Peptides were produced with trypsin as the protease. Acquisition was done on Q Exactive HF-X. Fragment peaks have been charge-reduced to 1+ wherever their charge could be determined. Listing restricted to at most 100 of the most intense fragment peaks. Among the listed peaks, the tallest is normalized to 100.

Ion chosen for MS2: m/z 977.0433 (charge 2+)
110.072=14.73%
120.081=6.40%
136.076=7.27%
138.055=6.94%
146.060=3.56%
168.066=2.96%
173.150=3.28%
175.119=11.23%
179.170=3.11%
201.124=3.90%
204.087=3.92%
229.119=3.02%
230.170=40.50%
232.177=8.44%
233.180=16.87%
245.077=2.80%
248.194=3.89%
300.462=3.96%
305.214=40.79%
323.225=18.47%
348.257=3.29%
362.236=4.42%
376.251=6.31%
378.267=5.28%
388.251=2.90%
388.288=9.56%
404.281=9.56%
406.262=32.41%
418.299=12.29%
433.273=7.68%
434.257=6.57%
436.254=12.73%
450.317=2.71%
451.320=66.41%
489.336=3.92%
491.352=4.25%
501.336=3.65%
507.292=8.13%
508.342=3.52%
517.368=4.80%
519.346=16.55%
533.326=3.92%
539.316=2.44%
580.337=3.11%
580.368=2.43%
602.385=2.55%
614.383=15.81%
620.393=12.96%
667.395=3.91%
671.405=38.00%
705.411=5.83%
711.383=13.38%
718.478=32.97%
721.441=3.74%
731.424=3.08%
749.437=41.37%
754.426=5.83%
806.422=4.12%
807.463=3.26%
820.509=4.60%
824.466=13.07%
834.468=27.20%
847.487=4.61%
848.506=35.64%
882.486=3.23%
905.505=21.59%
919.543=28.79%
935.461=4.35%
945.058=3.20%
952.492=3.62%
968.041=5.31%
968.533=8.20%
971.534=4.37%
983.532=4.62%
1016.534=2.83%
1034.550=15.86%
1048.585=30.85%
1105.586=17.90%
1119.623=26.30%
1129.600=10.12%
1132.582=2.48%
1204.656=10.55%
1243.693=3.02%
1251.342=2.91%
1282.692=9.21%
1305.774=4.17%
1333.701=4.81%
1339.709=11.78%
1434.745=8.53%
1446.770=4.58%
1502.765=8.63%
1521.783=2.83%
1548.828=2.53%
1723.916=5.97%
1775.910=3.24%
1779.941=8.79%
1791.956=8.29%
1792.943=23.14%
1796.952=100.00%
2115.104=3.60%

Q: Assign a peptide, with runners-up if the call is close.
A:
  (+304.21)-TITEVAEAYGYK(+304.21), probability 99%

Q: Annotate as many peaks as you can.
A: 451.32: y1, 614.38: y2, 671.41: y3, 834.47: y4, 905.51: y5, 1034.55: y6, 1105.59: y7, 1204.66: y8, 1333.70: y9, 1434.75: y10, 406.26: b1, 519.35: b2, 620.39: b3, 749.44: b4, 848.51: b5, 919.54: b6, 1048.59: b7, 1119.62: b8, 1282.69: b9, 1339.71: b10, 1502.77: b11, 1016.53: y6-18, 501.34: b2-18, 602.39: b3-18, 731.42: b4-18, 378.27: a1, 491.35: a2, 721.44: a4, 820.51: a5, 968.04: precursor-18^2, 968.53: precursor-17^2, 201.12: internal EV-28, 229.12: internal EV, 136.08: imm Y, 305.21: whole tag

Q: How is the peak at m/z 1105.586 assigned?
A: m/z 1105.586 is assigned as y7, that is, the last 7 residues (AEAYGYK), charge 1+.

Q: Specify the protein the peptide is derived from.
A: Stabilin-1 (LOC103058156, A0A9F2WA19), residues 339 to 350.